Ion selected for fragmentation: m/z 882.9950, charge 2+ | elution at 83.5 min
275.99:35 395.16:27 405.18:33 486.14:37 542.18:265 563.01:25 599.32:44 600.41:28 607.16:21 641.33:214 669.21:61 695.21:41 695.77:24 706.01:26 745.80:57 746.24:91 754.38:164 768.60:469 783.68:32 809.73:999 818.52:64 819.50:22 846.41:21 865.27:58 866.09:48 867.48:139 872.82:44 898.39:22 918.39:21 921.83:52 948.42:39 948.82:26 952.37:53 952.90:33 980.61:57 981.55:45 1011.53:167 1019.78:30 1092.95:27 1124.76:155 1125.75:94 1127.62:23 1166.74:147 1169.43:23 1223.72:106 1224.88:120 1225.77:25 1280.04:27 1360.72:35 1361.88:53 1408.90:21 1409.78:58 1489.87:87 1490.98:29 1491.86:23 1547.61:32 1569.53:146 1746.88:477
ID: VEKEIGELLIVHEKE - high, 99%
Modifications: none; Precursor error: +4.8 ppm; Share of listed intensity explained: 62%; Backbone bonds with an ion: 12 of 14; Protein's organism: Desulfobacula toluolica; Neutral mass: 1763.975 Da; Residues whose order the peaks leave open: V1-E2, G6-E7
Peak assignments: y(3) +EKE at 405.18 | y(4) +H at 542.18 | y(5) +V at 641.33 | y(6) +I at 754.38 | y(7) +L at 867.48 | y(8) +L at 980.61 | y(10) +GE at 1166.74 | y(12) +EI at 1408.90 | y(13)^2+ +K at 768.60 | b(4) at 486.14 | b(5) +I at 599.32 | b(8) +GEL at 898.39 | b(9) +L at 1011.53 | b(10) +I at 1124.76 | b(11) +V at 1223.72 | b(12) +H at 1360.72 | b(13) +E at 1489.87 | b(14)^2+ +K at 809.73 | y(8) isotope at 981.55 | b(10) isotope at 1125.75 | b(13) isotope at 1490.98

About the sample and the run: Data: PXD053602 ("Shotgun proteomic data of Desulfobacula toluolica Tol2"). Organism of origin: Desulfobacula toluolica Tol2. Sample conditions: strain: Tol2; material: cells. Enzymatic digestion was performed using trypsin. Instrument | Bruker Daltonics amaZon series. Low-resolution MS/MS; allow 0.5 m/z on fragment masses.